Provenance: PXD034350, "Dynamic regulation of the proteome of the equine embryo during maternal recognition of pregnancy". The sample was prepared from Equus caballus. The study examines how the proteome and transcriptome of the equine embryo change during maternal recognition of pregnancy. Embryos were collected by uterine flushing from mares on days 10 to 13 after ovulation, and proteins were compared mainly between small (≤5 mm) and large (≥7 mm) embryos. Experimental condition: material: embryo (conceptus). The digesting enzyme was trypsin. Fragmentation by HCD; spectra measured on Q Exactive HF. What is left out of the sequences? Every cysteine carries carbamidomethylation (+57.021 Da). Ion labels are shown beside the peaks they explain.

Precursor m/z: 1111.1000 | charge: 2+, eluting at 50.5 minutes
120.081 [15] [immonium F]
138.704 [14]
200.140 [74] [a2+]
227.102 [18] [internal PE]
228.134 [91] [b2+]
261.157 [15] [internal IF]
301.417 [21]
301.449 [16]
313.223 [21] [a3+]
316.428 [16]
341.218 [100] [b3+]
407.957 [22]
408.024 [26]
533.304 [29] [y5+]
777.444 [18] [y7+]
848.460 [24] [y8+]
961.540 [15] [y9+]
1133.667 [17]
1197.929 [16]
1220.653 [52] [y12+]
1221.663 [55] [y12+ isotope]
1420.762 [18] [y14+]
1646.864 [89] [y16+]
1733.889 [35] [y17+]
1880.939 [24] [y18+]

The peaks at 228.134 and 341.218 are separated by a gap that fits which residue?
The spacing comes out at 113.084. That corresponds to leucine or isoleucine (L/I), residue mass 113.084.

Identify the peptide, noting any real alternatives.
NLIFSPESISTALAMLSLGTR [0.99]